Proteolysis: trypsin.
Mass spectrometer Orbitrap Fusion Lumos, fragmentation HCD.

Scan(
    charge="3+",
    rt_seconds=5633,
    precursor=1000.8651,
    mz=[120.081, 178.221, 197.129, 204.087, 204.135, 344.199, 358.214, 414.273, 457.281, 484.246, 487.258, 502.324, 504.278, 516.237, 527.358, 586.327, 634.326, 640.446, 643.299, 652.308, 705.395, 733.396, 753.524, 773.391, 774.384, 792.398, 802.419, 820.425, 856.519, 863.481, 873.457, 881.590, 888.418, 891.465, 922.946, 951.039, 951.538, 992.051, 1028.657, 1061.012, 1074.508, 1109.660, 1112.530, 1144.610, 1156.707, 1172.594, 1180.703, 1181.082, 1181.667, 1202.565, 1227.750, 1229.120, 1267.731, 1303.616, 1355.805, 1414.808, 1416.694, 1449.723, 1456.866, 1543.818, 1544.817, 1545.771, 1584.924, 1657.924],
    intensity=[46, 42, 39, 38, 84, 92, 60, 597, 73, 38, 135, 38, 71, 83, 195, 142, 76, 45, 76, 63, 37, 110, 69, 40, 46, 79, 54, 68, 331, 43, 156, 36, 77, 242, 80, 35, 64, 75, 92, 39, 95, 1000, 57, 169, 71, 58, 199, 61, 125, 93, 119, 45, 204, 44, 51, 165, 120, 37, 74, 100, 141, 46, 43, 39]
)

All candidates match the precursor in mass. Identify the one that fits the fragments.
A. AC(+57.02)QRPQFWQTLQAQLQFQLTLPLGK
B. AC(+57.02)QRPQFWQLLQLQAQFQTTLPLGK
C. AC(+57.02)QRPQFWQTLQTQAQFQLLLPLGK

AC(+57.02)QRPQFWQTLQTQAQFQLLLPLGK, option C.

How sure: 0.90
Labelled peaks:
- y2, 204.135
- y4, 414.273
- y5, 527.358
- y6, 640.446
- y7, 753.524
- y8, 881.590
- y9, 1028.657
- y10, 1156.707
- y11, 1227.750
- y12, 1355.805
- y13, 1456.866
- y14, 1584.924
- b4, 516.237
- b7, 888.418
- b8, 1074.508
- b9, 1202.565
- b10, 1303.616
- b10^2, 652.308
- b11, 1416.694
- b15^2, 922.946
- b19^2, 1181.082
- b10-H2O^2, 643.299
- b19-NH3^2, 1172.594
- b20-NH3^2, 1229.120
- Imm-F, 120.081